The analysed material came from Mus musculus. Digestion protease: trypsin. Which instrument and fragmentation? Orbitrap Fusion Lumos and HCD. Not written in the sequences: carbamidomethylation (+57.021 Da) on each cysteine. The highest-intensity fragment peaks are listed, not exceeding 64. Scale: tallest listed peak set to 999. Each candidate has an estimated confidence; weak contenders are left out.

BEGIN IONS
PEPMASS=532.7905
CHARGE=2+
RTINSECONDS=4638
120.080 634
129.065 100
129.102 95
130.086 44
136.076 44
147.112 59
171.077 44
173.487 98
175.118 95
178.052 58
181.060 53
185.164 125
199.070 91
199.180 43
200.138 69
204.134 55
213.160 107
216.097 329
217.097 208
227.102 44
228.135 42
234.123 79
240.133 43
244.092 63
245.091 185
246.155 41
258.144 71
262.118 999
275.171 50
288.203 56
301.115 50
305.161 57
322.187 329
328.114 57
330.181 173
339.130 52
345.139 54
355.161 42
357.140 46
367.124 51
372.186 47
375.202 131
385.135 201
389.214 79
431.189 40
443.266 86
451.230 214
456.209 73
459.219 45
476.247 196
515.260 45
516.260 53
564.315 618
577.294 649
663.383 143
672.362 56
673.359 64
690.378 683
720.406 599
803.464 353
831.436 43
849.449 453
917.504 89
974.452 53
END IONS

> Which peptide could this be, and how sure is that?
FNILTSNQK (confidence 99%)

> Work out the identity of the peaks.
immonium F at 120.08; y1-H2O at 129.10; y1-NH3 at 130.09; y1 at 147.11; NI-CO internal at 200.14; NI internal at 228.14; a2 at 234.12; b2-NH3 at 245.09; y2-NH3 at 258.14; b2 at 262.12; y2 at 275.17; y3-NH3 at 372.19; b3 at 375.20; y3 at 389.21; TSNQ internal at 431.19; y4-NH3 at 459.22; y4 at 476.25; y5 at 577.29; y6-H2O at 672.36; y6 at 690.38; y7 at 803.46; y8 at 917.50
Probably mixed in: TNEGVIEFR (2+), giving y1 at 175.12; b2 at 216.10; y2 at 322.19; b3 at 345.14; y3 at 451.23; y4 at 564.32; y5 at 663.38; y6 at 720.41; y7 at 849.45